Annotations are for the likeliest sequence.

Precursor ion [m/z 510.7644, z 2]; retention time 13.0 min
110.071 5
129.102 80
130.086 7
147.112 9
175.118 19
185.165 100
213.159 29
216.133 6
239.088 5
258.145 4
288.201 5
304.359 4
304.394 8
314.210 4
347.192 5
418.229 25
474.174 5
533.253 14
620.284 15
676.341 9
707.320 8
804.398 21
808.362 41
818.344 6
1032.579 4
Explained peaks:
y1 +K: 147.112
y3 +AE: 347.192
y4 +A: 418.229
y5 +D: 533.253
y6 +S: 620.284
y7 +S: 707.320
y8 +T: 808.362
b2 +VL: 213.159
b3 +T: 314.210
y1-H2O: 129.102
y1-NH3: 130.086
y2-H2O: 258.145
a2: 185.165
Peptide: VLTSSDAAEK
Confidence: 90%
Modifications: none; Precursor mass error: +0.7 ppm; Intensity explained: 78%; Bond coverage: 7 of 9; Precursor neutral mass: 1019.514 Da; Stretches of unproven order: V1-L2, A8-E9

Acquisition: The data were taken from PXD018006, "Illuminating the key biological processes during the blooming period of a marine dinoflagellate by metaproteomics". The origin of the sample is Prorocentrum donghaiense. Digested with trypsin. Precursors were fragmented using HCD; instrument: Q Exactive HF.